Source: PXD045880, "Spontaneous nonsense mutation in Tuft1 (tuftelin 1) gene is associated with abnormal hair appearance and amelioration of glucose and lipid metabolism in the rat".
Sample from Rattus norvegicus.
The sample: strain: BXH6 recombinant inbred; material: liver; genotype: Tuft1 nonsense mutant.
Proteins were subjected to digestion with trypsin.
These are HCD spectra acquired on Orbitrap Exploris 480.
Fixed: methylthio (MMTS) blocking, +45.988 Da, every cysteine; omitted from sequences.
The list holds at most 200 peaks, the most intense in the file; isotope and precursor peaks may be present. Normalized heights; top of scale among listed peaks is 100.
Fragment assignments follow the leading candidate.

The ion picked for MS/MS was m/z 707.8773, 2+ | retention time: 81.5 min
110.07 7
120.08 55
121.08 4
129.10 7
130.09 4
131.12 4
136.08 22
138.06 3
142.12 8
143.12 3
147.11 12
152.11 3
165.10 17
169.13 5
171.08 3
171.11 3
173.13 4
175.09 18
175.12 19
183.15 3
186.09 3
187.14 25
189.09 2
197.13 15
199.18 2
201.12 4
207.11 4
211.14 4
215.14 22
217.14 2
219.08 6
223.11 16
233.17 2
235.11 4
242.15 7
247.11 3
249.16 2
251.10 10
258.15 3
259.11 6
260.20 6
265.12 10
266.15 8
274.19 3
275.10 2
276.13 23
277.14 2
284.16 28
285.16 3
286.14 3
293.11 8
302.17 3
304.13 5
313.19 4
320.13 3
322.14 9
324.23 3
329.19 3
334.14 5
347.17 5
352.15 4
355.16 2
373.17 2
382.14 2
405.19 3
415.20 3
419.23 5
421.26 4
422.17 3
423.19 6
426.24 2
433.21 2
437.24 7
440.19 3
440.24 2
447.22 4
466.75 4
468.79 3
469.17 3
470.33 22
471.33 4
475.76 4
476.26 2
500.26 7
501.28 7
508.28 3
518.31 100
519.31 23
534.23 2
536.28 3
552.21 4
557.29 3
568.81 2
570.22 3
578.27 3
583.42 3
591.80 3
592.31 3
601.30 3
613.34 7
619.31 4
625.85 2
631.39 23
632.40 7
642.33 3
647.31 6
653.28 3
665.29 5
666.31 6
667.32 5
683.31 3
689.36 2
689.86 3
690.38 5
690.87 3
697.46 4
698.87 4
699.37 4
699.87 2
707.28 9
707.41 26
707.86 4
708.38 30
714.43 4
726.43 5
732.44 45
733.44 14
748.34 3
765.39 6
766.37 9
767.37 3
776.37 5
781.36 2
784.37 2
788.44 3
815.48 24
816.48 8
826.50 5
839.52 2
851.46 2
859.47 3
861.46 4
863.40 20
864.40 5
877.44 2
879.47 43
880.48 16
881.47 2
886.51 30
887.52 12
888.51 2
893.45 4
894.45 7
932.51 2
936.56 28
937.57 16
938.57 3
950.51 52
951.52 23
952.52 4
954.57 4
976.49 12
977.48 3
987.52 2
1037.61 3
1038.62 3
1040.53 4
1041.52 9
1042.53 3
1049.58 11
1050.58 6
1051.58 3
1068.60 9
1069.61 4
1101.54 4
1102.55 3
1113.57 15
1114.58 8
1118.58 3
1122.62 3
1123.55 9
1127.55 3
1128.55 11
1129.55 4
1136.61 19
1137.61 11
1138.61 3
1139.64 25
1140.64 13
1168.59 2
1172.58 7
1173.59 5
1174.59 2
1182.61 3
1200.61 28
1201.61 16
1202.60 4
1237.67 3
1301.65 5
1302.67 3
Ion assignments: y1 +R (175.12); y2 +V (274.19); y3 +F (421.26); y4 +P (518.31); y5 +I (631.39); y6 +T (732.44); y7 +M(ox) (879.47); y7^2 (440.24); y8 +A (950.51); y8^2 (475.76); y9 +Y (1113.57); y9^2 (557.29); y10 +S (1200.61); y11 +T (1301.65); b2 +LT (215.14); b3 +S (302.17); b6 +YAM(ox) (683.31); y4-17 (501.28); y6-18 (714.43); y7-64 (815.48); y7-18 (861.46); y8-64 (886.51); y8-18 (932.51); y8-18^2 (466.75); y9-64 (1049.58); y10-64 (1136.61); y10-18 (1182.61); y10-18^2 (591.80); y11-18^2 (642.33); b2-18 (197.13); b3-18 (284.16); b4-18 (447.22); b6-64 (619.31); b6-18 (665.29); b9-18 (976.49); b10-18 (1123.55); a2 (187.14); precursor-18^2 (698.87); int TS-18 (171.08); int IP-28 (183.15); int TS (189.09); int YA-28 (207.11); int IP (211.14); int AM(ox) (219.08); int SY-28 (223.11); int YA (235.11); int SY (251.10); int SYA-18 (304.13); int AM(ox)T (320.13); int SYA (322.14); int TSY-18 (334.14); int TSY (352.15); int YAM(ox) (382.14); int TSYA (423.19); int AM(ox)TI (433.21); int SYAM(ox) (469.17); Imm-F (120.08); Imm-Y (136.08); Imm-F isotope (121.08); b3-18 isotope (285.16); y8^2 isotope (476.26); y4 isotope (519.31); y10-18^2 isotope (592.31); y5 isotope (632.40); precursor-18^2 isotope (699.37); precursor-18^2 2nd isotope (699.87); y6 isotope (733.44); y7-64 isotope (816.48); y7 isotope (880.48); y8-64 isotope (887.52); y8 isotope (951.52); y8 2nd isotope (952.52); b9-18 isotope (977.48); y9 isotope (1114.58); y10-64 isotope (1137.61); y10-64 2nd isotope (1138.61); y10 isotope (1201.61)
Sequences that fit:
1. LTSYAM(ox)TIPFVR, confident, 99%
Modifications: oxidation on M6; Calculated monoisotopic mass: 1413.7326 Da; Matched intensity: 57%; Backbone bonds with an ion: 11 of 11; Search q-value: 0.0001; Protein's organism: Rattus norvegicus; Measured neutral mass: 1413.740 Da